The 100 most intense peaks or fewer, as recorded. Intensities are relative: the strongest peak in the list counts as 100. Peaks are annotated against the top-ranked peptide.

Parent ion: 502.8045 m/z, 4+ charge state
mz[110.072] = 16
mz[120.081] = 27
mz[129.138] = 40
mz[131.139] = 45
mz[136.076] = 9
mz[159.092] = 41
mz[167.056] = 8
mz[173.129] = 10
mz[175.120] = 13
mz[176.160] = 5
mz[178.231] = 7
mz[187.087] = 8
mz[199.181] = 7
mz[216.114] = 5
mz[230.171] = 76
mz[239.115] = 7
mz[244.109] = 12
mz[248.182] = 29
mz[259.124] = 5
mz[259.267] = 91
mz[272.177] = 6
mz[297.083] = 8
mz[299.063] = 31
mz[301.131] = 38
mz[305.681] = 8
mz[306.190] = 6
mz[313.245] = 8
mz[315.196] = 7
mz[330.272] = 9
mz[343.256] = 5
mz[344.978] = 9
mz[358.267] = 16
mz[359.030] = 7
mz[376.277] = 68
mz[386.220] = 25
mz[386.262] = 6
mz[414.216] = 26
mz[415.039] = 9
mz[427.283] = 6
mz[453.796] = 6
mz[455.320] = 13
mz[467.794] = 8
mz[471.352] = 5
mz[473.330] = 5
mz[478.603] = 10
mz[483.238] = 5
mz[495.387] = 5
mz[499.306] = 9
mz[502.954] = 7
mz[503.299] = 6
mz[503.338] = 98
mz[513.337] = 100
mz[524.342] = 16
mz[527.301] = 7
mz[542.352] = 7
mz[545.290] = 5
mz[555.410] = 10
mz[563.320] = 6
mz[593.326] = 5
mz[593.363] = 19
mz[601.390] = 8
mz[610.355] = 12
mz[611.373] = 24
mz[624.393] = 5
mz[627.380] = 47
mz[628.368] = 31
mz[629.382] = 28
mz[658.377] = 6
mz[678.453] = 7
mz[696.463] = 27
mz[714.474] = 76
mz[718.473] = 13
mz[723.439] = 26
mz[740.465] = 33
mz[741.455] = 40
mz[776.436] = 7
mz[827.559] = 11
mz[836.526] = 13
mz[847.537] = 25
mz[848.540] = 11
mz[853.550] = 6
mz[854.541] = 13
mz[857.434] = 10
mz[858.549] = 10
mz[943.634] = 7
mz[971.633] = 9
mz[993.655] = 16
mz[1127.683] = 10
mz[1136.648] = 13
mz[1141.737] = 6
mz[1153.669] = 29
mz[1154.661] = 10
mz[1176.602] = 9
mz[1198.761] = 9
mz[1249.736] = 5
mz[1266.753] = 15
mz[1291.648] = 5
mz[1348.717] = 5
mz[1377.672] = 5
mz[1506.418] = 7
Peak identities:
* 376.277 = y1 +K[TMT6plex]
* 513.337 = y2 +H
* 627.380 = y3 +N
* 740.465 = y4 +I
* 853.550 = y5 +I
* 1153.669 = y8 +GGW
* 1266.753 = y9 +L
* 455.320 = b2 +K[TMT6plex]P
* 542.352 = b3 +S
* 629.382 = b4 +S
* 315.196 = b4++
* 358.267 = y1-H2O
* 610.355 = y3-NH3
* 305.681 = y3-NH3++
* 723.439 = y4-NH3
* 836.526 = y5-NH3
* 1136.648 = y8-NH3
* 1249.736 = y9-NH3
* 524.342 = b3-H2O
* 611.373 = b4-H2O
* 306.190 = b4-H2O++
* 330.272 = a1
* 601.390 = a4
* 301.131 = int. GGW
* 414.216 = int. LGGW
* 527.301 = int. WIIN
* 110.072 = imm. H
* 159.092 = imm. W
* 230.171 = intact tag
* 129.138 = reporter
* 131.139 = reporter
Proposed peptide: K[TMT6plex]PSSILGGWIINHK[TMT6plex]
Assignment confidence: tentative, 45%
Other candidates: [TMT6plex]-KPSSILGGWIINHK[TMT6plex] (tentative, 40%)
Protein's organism: Bacillus subtilis | Neutral mass: 2007.189 Da

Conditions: The material is from Bacillus subtilis PY79. The sample: strain: PY79; material: mature spores; extract: high pH reversed-phase peptide fraction; fraction: 7. The proteins had been digested by trypsin. Tandem mass spectra were obtained on Orbitrap Fusion.